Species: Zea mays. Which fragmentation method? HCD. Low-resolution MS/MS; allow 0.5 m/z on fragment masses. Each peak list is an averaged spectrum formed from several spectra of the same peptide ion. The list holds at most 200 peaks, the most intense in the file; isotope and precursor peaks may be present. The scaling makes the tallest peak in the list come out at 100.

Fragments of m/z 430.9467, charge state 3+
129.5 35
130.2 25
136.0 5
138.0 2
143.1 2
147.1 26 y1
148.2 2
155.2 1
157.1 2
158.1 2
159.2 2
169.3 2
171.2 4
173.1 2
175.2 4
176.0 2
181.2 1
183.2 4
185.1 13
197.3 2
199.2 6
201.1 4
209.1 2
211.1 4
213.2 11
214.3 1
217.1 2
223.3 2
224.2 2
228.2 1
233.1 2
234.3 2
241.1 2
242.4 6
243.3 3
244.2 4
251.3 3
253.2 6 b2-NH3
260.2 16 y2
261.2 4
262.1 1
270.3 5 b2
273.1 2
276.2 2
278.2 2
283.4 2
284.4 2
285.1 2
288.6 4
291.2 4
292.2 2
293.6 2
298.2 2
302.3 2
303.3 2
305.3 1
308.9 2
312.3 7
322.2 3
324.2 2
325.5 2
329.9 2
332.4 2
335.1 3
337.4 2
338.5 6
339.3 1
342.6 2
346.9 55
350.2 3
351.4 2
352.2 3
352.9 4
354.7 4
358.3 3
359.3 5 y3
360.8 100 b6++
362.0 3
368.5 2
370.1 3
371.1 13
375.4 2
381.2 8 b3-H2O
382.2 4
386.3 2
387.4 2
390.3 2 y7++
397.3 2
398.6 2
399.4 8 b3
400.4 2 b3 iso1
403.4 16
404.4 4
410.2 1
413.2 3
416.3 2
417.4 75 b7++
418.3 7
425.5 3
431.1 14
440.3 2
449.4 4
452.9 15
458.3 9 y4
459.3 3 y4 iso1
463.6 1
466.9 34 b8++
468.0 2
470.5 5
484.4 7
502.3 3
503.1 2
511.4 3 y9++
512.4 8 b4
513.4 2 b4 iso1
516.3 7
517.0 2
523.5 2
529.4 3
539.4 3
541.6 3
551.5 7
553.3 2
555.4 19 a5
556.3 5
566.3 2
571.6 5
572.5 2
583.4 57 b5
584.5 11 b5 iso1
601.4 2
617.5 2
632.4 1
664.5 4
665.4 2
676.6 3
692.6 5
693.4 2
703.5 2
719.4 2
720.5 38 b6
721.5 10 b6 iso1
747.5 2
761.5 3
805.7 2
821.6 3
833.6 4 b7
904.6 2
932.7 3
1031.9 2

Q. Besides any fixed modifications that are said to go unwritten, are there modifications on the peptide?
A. Modifications to report: none.

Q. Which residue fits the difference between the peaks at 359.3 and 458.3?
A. The separation is 99.0, consistent with valine (V) at residue mass 99.1.

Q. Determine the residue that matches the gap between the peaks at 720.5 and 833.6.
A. The separation is 113.1, consistent with leucine or isoleucine (L/I) at residue mass 113.1.

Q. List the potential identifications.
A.
#1 LREIAHLVVLK	99%

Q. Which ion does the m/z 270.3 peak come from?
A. The peak at m/z 270.3 belongs to b2, i.e. the first 2 residues (LR), charge 1+.

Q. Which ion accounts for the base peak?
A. The signal at m/z 360.8 is annotated b6++: the first 6 residues (LREIAH), charge 2+.